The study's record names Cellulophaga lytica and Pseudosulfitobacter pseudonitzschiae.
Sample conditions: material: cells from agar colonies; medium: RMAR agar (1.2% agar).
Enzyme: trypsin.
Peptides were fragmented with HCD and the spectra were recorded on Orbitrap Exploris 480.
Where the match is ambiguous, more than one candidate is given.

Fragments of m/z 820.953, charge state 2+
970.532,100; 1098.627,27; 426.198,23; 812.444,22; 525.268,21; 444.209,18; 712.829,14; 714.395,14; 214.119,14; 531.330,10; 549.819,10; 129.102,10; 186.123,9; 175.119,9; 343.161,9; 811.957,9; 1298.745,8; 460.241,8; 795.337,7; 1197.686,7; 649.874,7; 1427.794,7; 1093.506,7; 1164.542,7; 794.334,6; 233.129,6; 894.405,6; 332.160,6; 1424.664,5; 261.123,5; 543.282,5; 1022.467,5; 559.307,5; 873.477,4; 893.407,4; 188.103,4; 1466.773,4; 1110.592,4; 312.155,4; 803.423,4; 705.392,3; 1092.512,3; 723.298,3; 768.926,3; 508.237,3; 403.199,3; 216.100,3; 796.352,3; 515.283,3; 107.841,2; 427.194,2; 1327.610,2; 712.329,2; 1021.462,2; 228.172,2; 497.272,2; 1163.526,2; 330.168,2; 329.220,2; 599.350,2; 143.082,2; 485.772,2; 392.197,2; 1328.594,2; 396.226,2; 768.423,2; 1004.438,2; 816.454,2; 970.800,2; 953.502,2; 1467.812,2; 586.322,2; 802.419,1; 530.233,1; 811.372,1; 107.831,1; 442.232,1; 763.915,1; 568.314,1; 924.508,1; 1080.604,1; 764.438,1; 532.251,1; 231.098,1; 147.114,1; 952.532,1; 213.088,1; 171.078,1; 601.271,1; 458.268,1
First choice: NVETVKPGGLDLKDR
Confidence in the match: 99%
Mods: none; Formula: C70H121N21O24; Backbone bonds with an ion: 9 of 14; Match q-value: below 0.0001; From protein: Small ribosomal subunit protein uS5 (rpsE, F0RF09); Position in protein: 7-21; Order taken from the database: N1-V2, G9-D11, L12-D14
Matched peaks:
y1: 175.119
a2: 186.123
internal ET-H2O: 213.088
b2: 214.119
internal VK: 228.172
internal ET: 231.098
internal VET-H2O: 312.155
internal TVK: 329.220
internal VET: 330.168
b3: 343.161
b4-H2O: 426.198
b4: 444.209
y9(2+): 485.772
a5: 515.283
b5-H2O: 525.268
y4: 531.330
b5: 543.282
y10(2+): 549.819
y11(2+): 599.350
y12(2+): 649.874
y13-H2O(2+): 705.392
y13(2+): 714.395
b7: 768.423
precursor-H2O(2+): 811.957
precursor-NH3(2+): 812.444
y7: 816.454
y8: 873.477
y9-H2O: 952.532
y9-NH3: 953.502
y9: 970.532
y10-H2O: 1080.604
y10: 1098.627
b11: 1110.592
y11: 1197.686
y12: 1298.745
y13: 1427.794
b14: 1466.773